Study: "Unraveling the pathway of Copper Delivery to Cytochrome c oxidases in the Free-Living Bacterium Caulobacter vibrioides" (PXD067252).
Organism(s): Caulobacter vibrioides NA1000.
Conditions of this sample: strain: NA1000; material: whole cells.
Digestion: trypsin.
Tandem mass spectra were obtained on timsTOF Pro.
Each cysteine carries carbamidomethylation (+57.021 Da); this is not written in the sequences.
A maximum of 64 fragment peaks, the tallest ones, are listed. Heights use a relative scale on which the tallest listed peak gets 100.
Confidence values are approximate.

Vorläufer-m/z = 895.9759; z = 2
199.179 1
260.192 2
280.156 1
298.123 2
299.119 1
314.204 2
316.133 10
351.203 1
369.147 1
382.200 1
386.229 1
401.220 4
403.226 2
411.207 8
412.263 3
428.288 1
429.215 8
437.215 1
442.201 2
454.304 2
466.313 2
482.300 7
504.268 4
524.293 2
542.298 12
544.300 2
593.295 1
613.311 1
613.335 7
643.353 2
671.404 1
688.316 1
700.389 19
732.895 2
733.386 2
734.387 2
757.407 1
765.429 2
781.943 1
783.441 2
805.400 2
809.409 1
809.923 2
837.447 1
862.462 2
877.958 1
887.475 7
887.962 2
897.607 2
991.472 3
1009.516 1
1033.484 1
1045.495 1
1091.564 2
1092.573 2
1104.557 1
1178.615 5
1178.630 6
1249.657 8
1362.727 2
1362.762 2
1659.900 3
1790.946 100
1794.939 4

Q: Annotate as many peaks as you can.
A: b3-H2O 298.123, b3 316.133, a4 401.220, b4-H2O 411.207, b4 429.215, int PSIIA 482.300, y4 504.268, b5-H2O 524.293, b5 542.298, b6 613.335, y6 700.389, b8-H2O 765.429, b8 783.441, y7 837.447, precursor-NH3^2 887.475, y9-NH3 991.472, b11 1091.564, b11 13C 1092.573, y10-NH3 1104.557, y11 1178.615, y12 1249.657, y13 1362.727, y16 1659.900, precursor 1790.946

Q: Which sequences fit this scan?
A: MPSIIAGLNGHPVEDIK
Assignment confidence: 0.99
Competing matches: none found

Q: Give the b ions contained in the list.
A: b3, b4, b5, b6, b8 and b11.

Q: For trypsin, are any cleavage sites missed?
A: The peptide contains none.